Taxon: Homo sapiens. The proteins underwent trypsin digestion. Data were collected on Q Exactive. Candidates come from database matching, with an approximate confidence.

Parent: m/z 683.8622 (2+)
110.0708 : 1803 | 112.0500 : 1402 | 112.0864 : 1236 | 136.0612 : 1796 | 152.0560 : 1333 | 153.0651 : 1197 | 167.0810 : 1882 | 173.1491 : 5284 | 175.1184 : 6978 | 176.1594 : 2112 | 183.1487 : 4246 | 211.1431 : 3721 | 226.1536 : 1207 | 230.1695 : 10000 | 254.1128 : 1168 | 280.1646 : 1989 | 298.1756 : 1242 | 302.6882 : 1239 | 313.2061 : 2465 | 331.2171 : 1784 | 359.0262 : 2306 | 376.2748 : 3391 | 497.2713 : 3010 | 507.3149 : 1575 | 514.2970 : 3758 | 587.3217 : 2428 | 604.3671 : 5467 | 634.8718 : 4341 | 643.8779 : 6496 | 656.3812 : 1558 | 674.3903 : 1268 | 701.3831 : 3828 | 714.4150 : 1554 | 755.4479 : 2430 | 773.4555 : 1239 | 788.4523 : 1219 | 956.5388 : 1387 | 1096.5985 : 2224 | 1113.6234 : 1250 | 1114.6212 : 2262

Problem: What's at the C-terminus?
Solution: Residue: arginine (R).

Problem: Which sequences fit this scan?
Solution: [TMT6plex]-T[Phospho]LETVPLER [high, 95%]

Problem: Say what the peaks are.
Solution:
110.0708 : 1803 unassigned | 112.0500 : 1402 unassigned | 112.0864 : 1236 immonium R-NH3 | 136.0612 : 1796 unassigned | 152.0560 : 1333 unassigned | 153.0651 : 1197 unassigned | 167.0810 : 1882 unassigned | 173.1491 : 5284 unassigned | 175.1184 : 6978 y1 | 176.1594 : 2112 unassigned | 183.1487 : 4246 unassigned | 211.1431 : 3721 unassigned | 226.1536 : 1207 unassigned | 230.1695 : 10000 whole tag | 254.1128 : 1168 unassigned | 280.1646 : 1989 internal TVP-H2O | 298.1756 : 1242 internal TVP | 302.6882 : 1239 unassigned | 313.2061 : 2465 unassigned | 331.2171 : 1784 unassigned | 359.0262 : 2306 unassigned | 376.2748 : 3391 unassigned | 497.2713 : 3010 y4-NH3 | 507.3149 : 1575 unassigned | 514.2970 : 3758 y4 | 587.3217 : 2428 unassigned | 604.3671 : 5467 unassigned | 634.8718 : 4341 prec-H3PO4²⁺ | 643.8779 : 6496 unassigned | 656.3812 : 1558 b4-H3PO4 | 674.3903 : 1268 unassigned | 701.3831 : 3828 unassigned | 714.4150 : 1554 y6 | 755.4479 : 2430 b5-H3PO4 | 773.4555 : 1239 unassigned | 788.4523 : 1219 unassigned | 956.5388 : 1387 y8 | 1096.5985 : 2224 unassigned | 1113.6234 : 1250 unassigned | 1114.6212 : 2262 unassigned

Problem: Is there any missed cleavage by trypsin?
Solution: No.

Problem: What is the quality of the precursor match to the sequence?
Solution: Since the calculated m/z is 683.8627, the error works out to -0.7 ppm.